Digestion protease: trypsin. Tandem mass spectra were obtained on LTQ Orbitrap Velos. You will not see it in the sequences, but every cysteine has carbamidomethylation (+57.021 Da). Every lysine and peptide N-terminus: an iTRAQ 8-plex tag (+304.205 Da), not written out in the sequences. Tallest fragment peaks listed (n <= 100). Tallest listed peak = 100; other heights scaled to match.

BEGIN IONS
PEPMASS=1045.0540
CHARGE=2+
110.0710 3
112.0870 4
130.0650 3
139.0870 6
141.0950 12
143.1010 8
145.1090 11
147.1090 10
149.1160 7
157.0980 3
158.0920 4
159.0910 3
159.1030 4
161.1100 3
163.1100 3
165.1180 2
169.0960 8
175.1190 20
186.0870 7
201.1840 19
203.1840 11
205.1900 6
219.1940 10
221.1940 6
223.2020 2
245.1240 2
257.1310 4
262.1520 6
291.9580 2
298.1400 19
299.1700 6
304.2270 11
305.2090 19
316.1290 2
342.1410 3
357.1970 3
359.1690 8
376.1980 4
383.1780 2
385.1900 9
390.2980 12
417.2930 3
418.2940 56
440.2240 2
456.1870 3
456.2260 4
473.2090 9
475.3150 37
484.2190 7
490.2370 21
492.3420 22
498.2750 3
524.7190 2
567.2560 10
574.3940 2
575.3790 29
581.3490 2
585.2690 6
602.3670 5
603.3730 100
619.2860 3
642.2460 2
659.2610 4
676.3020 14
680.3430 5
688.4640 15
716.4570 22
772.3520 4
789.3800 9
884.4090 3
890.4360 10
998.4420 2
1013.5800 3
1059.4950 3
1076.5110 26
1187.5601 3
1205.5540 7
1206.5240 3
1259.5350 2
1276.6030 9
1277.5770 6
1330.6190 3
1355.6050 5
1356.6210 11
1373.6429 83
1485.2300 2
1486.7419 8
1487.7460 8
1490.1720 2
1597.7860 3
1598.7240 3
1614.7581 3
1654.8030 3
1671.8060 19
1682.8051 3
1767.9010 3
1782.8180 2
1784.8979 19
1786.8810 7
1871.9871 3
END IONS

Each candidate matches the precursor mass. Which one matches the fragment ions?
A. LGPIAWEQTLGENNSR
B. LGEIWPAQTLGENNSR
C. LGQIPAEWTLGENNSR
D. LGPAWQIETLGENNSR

C

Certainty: 0.99
Fragment matches: {"y1": 175.12, "y2": 262.15, "y3": 376.20, "y4": 490.24, "y5": 619.29, "y6": 676.30, "y7": 789.38, "y8": 890.44, "y9": 1076.51, "y10": 1205.55, "y11": 1276.60, "y12": 1373.64, "y13": 1486.74, "y14": 1614.76, "y15": 1671.81, "b1": 418.29, "b2": 475.32, "b3": 603.37, "b4": 716.46, "b7": 1013.58, "y1-NH3": 158.09, "y2-NH3": 245.12, "y3-NH3": 359.17, "y4-NH3": 473.21, "y7-NH3": 772.35, "y9-NH3": 1059.50, "y10-H2O": 1187.56, "y12-NH3": 1356.62, "y14-NH3": 1597.79, "y15-NH3": 1654.80, "a1": 390.30, "a3": 575.38, "a4": 688.46, "int. PA": 169.10, "int. GQ": 186.09, "int. PAE": 298.14, "int. GQI": 299.17, "int. EW": 316.13, "int. PAEW": 484.22, "int. PAEWT": 585.27, "imm. R-NH3": 112.09, "imm. W": 159.09, "y13 isotope": 1487.75}